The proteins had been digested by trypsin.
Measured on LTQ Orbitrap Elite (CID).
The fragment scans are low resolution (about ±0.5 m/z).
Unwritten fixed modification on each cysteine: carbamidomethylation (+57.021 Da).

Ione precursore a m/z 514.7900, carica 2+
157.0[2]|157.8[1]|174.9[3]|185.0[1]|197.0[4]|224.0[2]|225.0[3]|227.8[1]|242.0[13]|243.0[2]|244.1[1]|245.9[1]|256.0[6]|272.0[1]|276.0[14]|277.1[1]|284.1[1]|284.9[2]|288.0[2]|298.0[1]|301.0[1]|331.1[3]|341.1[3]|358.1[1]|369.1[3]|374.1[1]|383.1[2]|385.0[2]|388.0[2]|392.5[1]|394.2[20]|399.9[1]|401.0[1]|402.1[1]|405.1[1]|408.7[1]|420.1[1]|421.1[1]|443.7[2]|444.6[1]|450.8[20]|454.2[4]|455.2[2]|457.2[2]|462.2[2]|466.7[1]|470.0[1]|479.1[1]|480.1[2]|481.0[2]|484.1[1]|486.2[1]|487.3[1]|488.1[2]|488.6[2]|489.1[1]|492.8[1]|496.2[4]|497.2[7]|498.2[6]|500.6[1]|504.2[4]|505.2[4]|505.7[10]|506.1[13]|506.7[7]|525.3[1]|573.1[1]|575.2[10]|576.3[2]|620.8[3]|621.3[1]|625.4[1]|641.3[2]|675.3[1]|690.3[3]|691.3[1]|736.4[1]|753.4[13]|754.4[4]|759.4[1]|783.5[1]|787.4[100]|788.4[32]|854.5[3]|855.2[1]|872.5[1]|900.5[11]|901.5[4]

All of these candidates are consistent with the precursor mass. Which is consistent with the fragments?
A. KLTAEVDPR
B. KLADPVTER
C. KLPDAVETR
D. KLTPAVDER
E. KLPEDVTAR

C. How many b and y ions match? 10 for A, 11 for B, 17 for C, 8 for D and 12 for E.

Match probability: 0.99
What each peak is: y1+ at 174.9; b2-NH3+ at 225.0; b2+ at 242.0; y2+ at 276.0; y3-NH3+ at 388.0; y7++ at 394.2; y8++ at 450.8; b4+ at 454.2; b4+ 13C at 455.2; a5+ at 497.2; y4+ at 504.2; precursor-H2O++ at 505.7; y5+ at 575.2; y5+ 13C at 576.3; y6+ at 690.3; y6+ 13C at 691.3; b7+ at 753.4; b7+ 13C at 754.4; y7+ at 787.4; y7+ 13C at 788.4; b8+ at 854.5; y8+ at 900.5; y8+ 13C at 901.5